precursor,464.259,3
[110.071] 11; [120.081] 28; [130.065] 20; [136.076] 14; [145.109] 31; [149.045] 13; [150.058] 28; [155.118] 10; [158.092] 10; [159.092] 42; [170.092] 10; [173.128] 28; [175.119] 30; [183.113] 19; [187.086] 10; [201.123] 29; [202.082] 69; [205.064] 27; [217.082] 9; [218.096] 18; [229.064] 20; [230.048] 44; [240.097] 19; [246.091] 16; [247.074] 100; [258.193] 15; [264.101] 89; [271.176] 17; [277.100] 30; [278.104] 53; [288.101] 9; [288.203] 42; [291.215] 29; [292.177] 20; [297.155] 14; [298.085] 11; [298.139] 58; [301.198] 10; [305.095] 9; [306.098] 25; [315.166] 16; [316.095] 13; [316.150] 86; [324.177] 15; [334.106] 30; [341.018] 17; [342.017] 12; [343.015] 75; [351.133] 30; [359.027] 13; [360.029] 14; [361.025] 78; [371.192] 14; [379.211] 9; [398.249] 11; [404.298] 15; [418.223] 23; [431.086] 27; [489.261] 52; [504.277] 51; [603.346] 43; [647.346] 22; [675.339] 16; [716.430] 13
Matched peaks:
m/z 145.109: tag ion
m/z 158.092: y1-NH3
m/z 159.092: imm. W
m/z 175.119: y1
m/z 258.193: b1
m/z 271.176: y2-NH3
m/z 288.203: y2
m/z 418.223: b2
m/z 489.261: b3
m/z 504.277: y4
m/z 603.346: y5
m/z 647.346: a4
m/z 675.339: b4
m/z 716.430: y6
Top candidate: [iTRAQ4plex]-LC[Carbamidomethyl]AWLVSELR, 99%
Formula: C60[13C]3H103N16[15N]O16S
Explained intensity: 23%
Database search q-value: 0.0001
Source protein: Protein FAM98A (Fam98a, Q3TJZ6)
Order not shown by the fragments: S7-E8

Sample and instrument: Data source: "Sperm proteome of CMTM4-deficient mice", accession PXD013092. The biological source of the sample is Mus musculus. Recorded for this sample: material: sperm; itraq mix: Cmtm4 knockout and wild type. Proteins were subjected to digestion with trypsin. Instrument for these spectra: Q Exactive.